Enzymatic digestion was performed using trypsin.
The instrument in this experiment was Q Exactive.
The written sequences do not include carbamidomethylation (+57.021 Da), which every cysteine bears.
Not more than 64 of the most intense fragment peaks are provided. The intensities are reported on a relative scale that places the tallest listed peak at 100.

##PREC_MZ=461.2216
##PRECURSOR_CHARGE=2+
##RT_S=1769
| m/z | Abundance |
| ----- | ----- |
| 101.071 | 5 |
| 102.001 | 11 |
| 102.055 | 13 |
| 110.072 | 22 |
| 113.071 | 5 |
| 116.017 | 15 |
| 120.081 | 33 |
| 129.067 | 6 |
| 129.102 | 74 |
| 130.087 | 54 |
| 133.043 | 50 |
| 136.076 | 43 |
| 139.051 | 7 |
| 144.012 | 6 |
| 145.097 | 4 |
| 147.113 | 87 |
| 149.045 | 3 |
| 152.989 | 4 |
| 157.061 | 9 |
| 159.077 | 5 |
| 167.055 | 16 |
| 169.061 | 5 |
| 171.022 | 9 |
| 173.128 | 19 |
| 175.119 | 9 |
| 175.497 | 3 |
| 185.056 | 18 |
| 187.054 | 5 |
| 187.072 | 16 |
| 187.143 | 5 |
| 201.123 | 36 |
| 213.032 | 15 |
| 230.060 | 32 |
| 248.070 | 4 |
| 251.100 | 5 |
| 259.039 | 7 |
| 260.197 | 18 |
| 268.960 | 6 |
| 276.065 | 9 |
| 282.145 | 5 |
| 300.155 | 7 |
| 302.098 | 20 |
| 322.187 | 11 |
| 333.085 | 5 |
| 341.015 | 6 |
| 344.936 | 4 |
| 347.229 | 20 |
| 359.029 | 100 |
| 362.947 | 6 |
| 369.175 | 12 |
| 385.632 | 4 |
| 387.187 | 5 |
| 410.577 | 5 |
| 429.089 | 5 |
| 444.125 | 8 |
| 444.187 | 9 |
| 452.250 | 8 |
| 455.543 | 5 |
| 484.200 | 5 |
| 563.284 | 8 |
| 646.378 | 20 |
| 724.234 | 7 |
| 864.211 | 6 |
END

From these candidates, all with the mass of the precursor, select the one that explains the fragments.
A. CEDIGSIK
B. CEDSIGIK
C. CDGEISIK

C: CDGEISIK.

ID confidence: 98%
Annotated peaks: y1 147.113 | y1-18 129.102 | y1-17 130.087 | a1 133.043 | int(DGE) 302.098 | y6 646.378 | y3 347.229 | y2 260.197 | Imm-E 102.055 | b2 276.065 | int(GEI) 300.155 | int(GEIS) 387.187 | b3 333.085 | int(GEI-18) 282.145 | a2 248.070